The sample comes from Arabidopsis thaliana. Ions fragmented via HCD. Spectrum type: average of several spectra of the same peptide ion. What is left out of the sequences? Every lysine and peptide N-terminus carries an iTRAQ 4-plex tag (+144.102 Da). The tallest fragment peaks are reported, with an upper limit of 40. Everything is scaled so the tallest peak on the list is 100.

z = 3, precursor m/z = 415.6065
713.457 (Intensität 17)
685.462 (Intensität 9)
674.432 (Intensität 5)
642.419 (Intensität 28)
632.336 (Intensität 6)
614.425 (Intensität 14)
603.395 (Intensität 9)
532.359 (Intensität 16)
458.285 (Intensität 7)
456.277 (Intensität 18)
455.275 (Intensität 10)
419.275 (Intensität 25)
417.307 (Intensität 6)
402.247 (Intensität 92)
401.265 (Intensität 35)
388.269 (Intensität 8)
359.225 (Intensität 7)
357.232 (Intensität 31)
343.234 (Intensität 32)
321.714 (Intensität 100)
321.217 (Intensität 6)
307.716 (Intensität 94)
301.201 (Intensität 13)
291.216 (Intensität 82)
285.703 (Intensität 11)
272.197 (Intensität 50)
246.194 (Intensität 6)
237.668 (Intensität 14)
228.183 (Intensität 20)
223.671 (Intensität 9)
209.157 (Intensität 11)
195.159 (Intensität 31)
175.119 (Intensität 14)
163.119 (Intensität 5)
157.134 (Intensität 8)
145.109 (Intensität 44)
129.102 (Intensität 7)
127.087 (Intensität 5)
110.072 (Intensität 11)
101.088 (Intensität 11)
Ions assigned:
- 291.22: y1 +K
- 419.28: y2 +Q
- 532.36: y3 +I
- 603.40: y4 +A
- 674.43: y5 +A
- 417.31: b1 +K
- 209.16: b1^2+
- 237.67: b2^2+ +G
- 642.42: b4 +PA
- 321.71: b4^2+
- 713.46: b5 +A
- 357.23: b5^2+
- 401.27: y2-H2O
- 402.25: y2-NH3
- 614.43: a4
- 685.46: a5
- 145.11: whole tag
Rank 1: KGPAAIQK
Est. probability: 0.99
Formula: C48[13C]9H101N14[15N]3O13
Matched intensity: 58%
Cleavages seen: 7 of 7
Residues whose order the peaks leave open: none